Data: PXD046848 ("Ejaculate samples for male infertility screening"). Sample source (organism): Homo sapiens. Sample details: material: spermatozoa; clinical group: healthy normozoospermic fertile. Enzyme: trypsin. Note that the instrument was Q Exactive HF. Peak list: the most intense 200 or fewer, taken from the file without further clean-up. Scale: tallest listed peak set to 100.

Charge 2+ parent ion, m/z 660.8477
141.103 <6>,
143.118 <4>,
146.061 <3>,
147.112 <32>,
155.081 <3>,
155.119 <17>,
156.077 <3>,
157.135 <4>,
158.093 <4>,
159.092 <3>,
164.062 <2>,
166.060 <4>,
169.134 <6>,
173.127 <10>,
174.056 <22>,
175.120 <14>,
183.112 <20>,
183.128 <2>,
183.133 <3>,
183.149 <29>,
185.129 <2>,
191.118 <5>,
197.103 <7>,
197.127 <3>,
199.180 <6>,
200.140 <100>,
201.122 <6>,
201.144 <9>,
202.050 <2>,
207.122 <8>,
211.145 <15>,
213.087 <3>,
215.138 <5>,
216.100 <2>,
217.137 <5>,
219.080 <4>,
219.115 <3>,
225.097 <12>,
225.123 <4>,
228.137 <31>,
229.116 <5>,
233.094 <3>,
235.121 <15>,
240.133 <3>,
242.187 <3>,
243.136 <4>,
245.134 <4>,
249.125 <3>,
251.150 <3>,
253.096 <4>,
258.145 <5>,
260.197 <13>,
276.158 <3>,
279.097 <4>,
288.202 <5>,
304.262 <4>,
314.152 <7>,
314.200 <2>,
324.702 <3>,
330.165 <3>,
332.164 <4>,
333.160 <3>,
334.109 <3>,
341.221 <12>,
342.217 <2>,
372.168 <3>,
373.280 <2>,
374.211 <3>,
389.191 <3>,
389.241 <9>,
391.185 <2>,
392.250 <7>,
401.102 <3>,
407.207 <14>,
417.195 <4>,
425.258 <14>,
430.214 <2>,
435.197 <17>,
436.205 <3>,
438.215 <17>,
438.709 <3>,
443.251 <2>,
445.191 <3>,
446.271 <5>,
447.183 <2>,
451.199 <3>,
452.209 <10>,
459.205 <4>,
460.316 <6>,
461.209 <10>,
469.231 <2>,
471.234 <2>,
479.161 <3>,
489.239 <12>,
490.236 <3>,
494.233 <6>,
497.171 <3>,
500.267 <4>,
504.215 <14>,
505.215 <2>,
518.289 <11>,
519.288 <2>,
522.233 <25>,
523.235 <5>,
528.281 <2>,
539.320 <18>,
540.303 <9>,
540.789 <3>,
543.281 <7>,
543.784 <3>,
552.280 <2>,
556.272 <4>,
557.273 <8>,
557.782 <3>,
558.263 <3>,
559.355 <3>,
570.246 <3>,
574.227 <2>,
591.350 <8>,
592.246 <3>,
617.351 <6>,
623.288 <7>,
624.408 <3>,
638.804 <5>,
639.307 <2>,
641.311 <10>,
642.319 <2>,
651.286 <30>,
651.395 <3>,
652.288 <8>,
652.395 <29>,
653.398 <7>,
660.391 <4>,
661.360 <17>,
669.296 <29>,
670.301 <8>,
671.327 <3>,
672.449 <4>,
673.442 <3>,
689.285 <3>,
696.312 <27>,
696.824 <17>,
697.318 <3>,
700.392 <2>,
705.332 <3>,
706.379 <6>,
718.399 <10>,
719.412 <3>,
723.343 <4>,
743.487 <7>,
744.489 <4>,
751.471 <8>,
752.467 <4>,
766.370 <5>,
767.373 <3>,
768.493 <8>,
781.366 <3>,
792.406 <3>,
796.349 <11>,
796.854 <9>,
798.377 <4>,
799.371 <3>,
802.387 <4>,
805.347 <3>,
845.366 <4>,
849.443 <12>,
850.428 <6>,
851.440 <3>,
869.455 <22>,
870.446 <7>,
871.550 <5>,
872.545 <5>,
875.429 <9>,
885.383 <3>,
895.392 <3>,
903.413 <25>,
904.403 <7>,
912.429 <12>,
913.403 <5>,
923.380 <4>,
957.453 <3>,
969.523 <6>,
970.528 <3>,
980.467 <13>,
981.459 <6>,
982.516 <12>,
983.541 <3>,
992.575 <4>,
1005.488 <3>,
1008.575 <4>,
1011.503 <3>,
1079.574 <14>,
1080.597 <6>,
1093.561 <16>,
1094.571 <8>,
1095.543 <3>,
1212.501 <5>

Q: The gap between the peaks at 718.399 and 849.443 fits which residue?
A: The two peaks differ by 131.044; this matches methionine (M), residue mass 131.040.

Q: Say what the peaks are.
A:
147.112: y1 +K
276.158: y2 +E
389.241: y3 +L
518.289: y4 +E
617.351: y5 +V
718.399: y6 +T
849.443: y7 +M
980.467: y8 +M
1093.561: y9 +L
228.137: b2 +NI
341.221: b3 +L
258.145: y2-H2O
500.267: y4-H2O
700.392: y6-H2O
200.140: a2
314.152: internal-MTV-H2O
330.165: internal-TVE
332.164: internal-MTV
443.251: internal-TVEL
461.209: internal-MTVE
201.144: a2 13C
519.288: y4 13C
1094.571: y9 13C

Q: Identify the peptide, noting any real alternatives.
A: NILMMTVELEK (secure)

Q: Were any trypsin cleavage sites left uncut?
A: No missed cleavages.

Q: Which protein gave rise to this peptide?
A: Leucine-rich repeat-containing protein 37A (LRRC37A, A6NMS7), residues 1007 to 1017 (shared; other genes: 2).

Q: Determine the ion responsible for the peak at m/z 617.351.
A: Identity of m/z 617.351: y5 - the last 5 residues (VELEK), charge 1+.

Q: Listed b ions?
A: b2 and b3.